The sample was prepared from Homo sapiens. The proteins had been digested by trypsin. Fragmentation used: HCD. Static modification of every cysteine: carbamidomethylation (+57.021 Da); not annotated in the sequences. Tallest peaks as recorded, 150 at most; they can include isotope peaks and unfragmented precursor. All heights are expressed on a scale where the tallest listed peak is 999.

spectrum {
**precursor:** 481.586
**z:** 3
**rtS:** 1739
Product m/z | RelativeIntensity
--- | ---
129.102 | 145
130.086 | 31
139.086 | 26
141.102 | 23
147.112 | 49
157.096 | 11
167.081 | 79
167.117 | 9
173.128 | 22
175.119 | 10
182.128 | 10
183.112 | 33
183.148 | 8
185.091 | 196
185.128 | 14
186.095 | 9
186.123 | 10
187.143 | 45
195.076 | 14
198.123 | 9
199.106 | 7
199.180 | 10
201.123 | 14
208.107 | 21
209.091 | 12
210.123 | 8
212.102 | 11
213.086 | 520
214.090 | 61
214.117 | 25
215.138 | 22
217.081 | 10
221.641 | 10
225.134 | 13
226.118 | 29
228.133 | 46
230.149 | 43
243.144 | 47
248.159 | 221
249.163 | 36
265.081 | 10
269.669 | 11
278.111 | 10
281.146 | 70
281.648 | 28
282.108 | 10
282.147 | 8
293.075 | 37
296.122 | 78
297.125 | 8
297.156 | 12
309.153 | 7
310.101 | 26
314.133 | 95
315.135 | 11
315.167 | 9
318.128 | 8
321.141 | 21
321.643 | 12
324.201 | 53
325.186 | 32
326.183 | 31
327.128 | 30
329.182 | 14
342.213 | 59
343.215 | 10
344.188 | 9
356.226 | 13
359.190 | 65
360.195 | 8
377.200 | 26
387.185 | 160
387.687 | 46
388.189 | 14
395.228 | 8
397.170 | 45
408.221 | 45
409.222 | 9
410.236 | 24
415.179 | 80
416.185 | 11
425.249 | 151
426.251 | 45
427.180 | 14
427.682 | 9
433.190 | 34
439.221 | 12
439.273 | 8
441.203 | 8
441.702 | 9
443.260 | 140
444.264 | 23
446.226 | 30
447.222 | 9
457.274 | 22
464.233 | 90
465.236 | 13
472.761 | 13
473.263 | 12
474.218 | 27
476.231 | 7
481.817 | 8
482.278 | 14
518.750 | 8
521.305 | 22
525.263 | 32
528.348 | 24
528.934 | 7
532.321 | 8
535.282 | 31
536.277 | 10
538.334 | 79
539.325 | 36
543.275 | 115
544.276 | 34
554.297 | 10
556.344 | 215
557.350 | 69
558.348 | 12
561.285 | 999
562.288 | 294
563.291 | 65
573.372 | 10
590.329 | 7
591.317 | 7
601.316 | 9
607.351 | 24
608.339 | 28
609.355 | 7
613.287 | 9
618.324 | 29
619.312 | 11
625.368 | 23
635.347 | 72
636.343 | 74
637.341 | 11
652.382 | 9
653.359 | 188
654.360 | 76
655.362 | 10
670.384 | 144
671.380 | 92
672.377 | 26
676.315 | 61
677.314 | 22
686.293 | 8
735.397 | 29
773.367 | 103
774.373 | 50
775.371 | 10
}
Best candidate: KNVTLNPDPSETK
Probability correct: 99%
Calculated monoisotopic mass: 1441.7413 Da
Protein match: Isopentenyl-diphosphate delta-isomerase 2 (IDI2, Q9BXS1)
Protein positions: 157-169
Taxon: Homo sapiens
Neutral mass: 1441.736 Da
Explained peaks: 147.112: y1; 248.159: y2; 377.200: y3; 464.233: y4; 561.285: y5; 281.146: y5(2+); 676.315: y6; 773.367: y7; 387.185: y7(2+); 243.144: b2; 342.213: b3; 443.260: b4; 556.344: b5; 670.384: b6; 129.102: y1-H2O; 130.086: y1-NH3; 230.149: y2-H2O; 359.190: y3-H2O; 446.226: y4-H2O; 543.275: y5-H2O; 225.134: b2-H2O; 226.118: b2-NH3; 324.201: b3-H2O; 325.186: b3-NH3; 425.249: b4-H2O; 538.334: b5-H2O; 269.669: b5-H2O(2+); 653.359: b6-NH3; 525.263: b10-NH3(2+); 528.348: a5; 157.096: internal PS-CO; 167.081: internal PS-H2O; 173.128: internal VT-CO; 183.112: internal VT-H2O; 185.091: internal PS; 186.123: internal NV-CO; 187.143: internal TL-CO; 201.123: internal VT; 212.102: internal NP; 213.086: internal PD; 214.117: internal NV; 215.138: internal TL; 217.081: internal SE; 228.133: internal LN; 296.122: internal PSE-H2O; 297.156: internal NVT-H2O; 314.133: internal PSE; 315.167: internal NVT; 318.128: internal SET; 327.128: internal NPD; 329.182: internal TLN; 397.170: internal PDPS; 415.179: internal PSET; 186.095: internal PS M+1; 214.090: internal PD M+1; 249.163: y2 M+1; 281.648: y5(2+) M+1; 282.147: y5(2+) M+2; 297.125: internal PSE-H2O M+1; 315.135: internal PSE M+1; 343.215: b3 M+1; 360.195: y3-H2O M+1; 387.687: y7(2+) M+1; 388.189: y7(2+) M+2; 416.185: internal PSET M+1; 426.251: b4-H2O M+1; 444.264: b4 M+1; 465.236: y4 M+1; 544.276: y5-H2O M+1; 557.350: b5 M+1; 562.288: y5 M+1; 563.291: y5 M+2; 654.360: b6-NH3 M+1; 655.362: b6-NH3 M+2; 677.314: y6 M+1; 774.373: y7 M+1; 775.371: y7 M+2